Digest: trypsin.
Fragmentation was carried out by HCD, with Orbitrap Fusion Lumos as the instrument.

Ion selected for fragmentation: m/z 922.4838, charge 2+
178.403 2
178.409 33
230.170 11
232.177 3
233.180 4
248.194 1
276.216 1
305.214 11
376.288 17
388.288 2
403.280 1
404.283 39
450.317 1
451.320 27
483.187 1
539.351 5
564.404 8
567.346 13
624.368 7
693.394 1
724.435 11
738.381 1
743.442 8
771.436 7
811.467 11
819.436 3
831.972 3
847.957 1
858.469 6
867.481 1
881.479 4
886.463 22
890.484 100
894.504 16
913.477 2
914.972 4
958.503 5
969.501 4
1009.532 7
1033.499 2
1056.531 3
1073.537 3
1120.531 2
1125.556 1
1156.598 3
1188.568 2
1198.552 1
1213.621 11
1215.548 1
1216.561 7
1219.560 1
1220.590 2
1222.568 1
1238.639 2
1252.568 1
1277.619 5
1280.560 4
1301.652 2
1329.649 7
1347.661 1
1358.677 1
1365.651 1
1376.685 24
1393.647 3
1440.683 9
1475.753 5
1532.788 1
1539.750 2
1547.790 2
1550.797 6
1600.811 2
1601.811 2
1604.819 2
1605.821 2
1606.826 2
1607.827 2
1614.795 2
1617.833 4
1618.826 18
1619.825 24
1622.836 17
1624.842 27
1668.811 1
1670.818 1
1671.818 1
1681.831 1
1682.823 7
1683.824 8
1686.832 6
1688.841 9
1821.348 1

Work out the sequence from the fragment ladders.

The uncharged mass of the precursor at m/z 922.4838 (2+) is 1842.953 Da.

Stepping through the y ions from the C-terminus, beginning from water plus a proton (19.018):
y1 451.320: +432.302 = K(+304.21)
y2 564.404: +113.084 = L/I
y3 724.435: +160.031 = C(+57.02)
y4 811.467: +87.032 = S
y5 958.503: +147.036 = M(+15.99)
y6 1073.537: +115.034 = D
y7 1220.590: +147.053 = F
y8 1277.619: +57.029 = G
y9 1440.683: +163.064 = Y
Gap between the last y ion and the whole peptide (MH+): 403.28 = V with the terminal +304.21

Series: b; read from: N-terminus; start: a proton (1.007):
b1 404.283: +403.276 = V with the terminal +304.21
b2 567.346: +163.063 = Y
b3 624.368: +57.022 = G
b4 771.436: +147.068 = F
b5 886.463: +115.027 = D
b6 1033.499: +147.036 = M(+15.99)
b7 1120.531: +87.032 = S
b8 1280.560: +160.029 = C(+57.02)
b9 1393.647: +113.087 = L/I
From the end of the b ladder to the whole peptide (MH+, less water): 432.30 = K(+304.21)

The peptide matched here is [TMTpro]-VYGFDM[Oxidation]SC[Carbamidomethyl]IK[TMTpro]; its mass is calculated as 1842.951 Da. Caveat: nothing in these steps tells L from I.

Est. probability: 99%
Peak identities: 305.214: tag ion; 376.288: a1; 404.283: b1; 451.320: y1; 483.187: YGFD internal; 539.351: a2; 564.404: y2; 567.346: b2; 624.368: b3; 724.435: y3; 743.442: a4; 771.436: b4; 811.467: y4; 858.469: a5; 886.463: b5; 890.484: prec-CH4SO^2+; 894.504: y5-CH4SO; 913.477: prec-H2O^2+; 958.503: y5; 969.501: b6-CH4SO; 1009.532: y6-CH4SO; 1033.499: b6; 1056.531: b7-CH4SO; 1073.537: y6; 1120.531: b7; 1156.598: y7-CH4SO; 1213.621: y8-CH4SO; 1216.561: b8-CH4SO; 1220.590: y7; 1252.568: a8; 1277.619: y8; 1280.560: b8; 1329.649: b9-CH4SO; 1365.651: a9; 1376.685: y9-CH4SO; 1393.647: b9; 1440.683: y9